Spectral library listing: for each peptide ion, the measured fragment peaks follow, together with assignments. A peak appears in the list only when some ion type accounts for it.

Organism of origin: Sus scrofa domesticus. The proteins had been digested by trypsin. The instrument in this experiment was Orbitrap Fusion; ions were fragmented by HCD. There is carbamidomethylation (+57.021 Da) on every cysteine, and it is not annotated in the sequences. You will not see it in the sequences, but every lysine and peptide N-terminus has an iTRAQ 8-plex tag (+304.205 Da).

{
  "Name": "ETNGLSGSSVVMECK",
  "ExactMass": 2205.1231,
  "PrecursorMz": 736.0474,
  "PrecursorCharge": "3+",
  "ms2": [[145.061,153,"int SG"],[434.250,514,"b1"],[451.314,659,"y1"],[535.299,146,"b2"],[611.345,807,"y2"],[649.342,253,"b3"],[706.363,1000,"b4"],[722.377,177,"y3-H2O"],[740.387,599,"y3"],[791.452,192,"a5"],[819.447,911,"b5"],[871.428,702,"y4"],[906.480,261,"b6"],[963.500,186,"b7"],[970.496,427,"y5"],[1032.524,137,"b8-H2O"],[1119.554,729,"b9-H2O"],[1137.566,291,"b9"],[1236.633,201,"b10"]]
}
Match confidence: 0.99

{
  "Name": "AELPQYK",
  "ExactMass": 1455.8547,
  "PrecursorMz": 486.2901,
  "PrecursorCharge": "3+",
  "ms2": [[136.076,249,"imm. Y"],[198.124,80,"int PQ-CO"],[226.119,242,"int PQ"],[305.207,131,"intact tag"],[348.250,46,"a1"],[376.244,555,"b1"],[451.313,326,"y1"],[477.293,212,"a2"],[505.288,1000,"b2"],[590.378,107,"a3"],[614.376,242,"y2"],[618.372,333,"b3"],[725.408,121,"y3-NH3"]]
}
Match confidence: 0.95